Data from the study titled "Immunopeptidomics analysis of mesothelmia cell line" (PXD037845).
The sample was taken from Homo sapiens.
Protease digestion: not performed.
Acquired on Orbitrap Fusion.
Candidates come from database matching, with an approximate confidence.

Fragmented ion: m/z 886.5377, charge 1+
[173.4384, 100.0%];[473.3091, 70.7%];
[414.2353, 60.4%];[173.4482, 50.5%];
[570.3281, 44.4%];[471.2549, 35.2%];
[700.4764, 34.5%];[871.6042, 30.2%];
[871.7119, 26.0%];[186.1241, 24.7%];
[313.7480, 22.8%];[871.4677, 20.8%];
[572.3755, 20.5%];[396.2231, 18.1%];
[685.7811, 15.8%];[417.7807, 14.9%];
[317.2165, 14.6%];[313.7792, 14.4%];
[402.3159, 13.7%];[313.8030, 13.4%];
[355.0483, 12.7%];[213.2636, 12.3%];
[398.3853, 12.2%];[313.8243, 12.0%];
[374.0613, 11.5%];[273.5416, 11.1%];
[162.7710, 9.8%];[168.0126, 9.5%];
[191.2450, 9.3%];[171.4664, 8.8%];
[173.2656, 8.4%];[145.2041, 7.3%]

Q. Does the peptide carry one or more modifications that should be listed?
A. Modifications to report: none.

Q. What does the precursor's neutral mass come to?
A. A neutral mass of 885.530 Da follows from (m/z − 1.00728) × 1.

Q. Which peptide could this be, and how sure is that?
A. GEKVGVGKI
Assignment confidence: firm

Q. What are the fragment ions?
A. {"y3": 317.2165, "b4-H2O": 396.2231, "b4": 414.2353, "b5": 471.2549, "y5": 473.3091, "b6": 570.3281, "y6": 572.3755, "y7": 700.4764}

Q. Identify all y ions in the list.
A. y3, y5, y6 and y7.

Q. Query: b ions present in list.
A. b4, b5 and b6.

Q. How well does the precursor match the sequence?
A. Theoretical m/z 886.5356; mass error +2.3 ppm.

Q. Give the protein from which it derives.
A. Cytoplasmic 60S subunit biogenesis factor ZNF622 (ZNF622, Q969S3), residues 296 to 304.